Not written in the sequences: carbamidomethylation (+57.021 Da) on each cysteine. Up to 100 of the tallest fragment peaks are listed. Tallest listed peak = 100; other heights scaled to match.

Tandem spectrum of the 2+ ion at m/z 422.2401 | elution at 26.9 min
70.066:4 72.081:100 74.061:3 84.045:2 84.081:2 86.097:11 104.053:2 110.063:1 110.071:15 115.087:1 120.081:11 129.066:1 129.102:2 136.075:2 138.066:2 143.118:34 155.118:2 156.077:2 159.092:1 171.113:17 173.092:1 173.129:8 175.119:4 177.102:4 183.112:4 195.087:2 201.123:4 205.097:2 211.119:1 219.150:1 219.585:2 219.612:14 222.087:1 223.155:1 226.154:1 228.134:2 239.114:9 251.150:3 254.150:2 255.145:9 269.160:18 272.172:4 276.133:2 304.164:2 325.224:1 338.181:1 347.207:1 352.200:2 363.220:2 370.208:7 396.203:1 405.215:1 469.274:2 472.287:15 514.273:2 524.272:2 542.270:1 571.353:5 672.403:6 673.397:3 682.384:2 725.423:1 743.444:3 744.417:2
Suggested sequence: VAGFVTHL (0.98)
Molecular formula: C40H62N10O10; Calculated mass: 842.4650 Da; Mass error: +0.7 ppm; Bonds covered: 5 of 7; Measured neutral mass: 842.466 Da; Cleavage: one end was not made by the enzyme; Order not shown by the fragments: V1-A2, H7-L8
Fragment matches: 269.160 y2, 370.208 y3, 469.274 y4, 171.113 b2, 228.134 b3, 251.150 y2-H2O, 352.200 y3-H2O, 143.118 a2, 129.066 int. AG, 173.129 int. VT-CO, 177.102 int. GF-CO, 183.112 int. VT-H2O, 201.123 int. VT, 205.097 int. GF, 211.119 int. TH-CO, 239.114 int. TH, 276.133 int. AGF, 304.164 int. GFV, 338.181 int. VTH, 405.215 int. GFVT, 72.081 V immonium, 74.061 T immonium, 86.097 L/I immonium, 110.071 H immonium, 120.081 F immonium

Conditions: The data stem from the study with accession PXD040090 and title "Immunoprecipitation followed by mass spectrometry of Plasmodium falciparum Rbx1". The sample was obtained from Plasmodium falciparum 3D7. Sample details: treatment: Myc-Trap immunoprecipitation; extract: anti-Myc immunoprecipitate eluate. Proteolytic enzyme: trypsin. Spectra were recorded on Q Exactive HF using HCD fragmentation.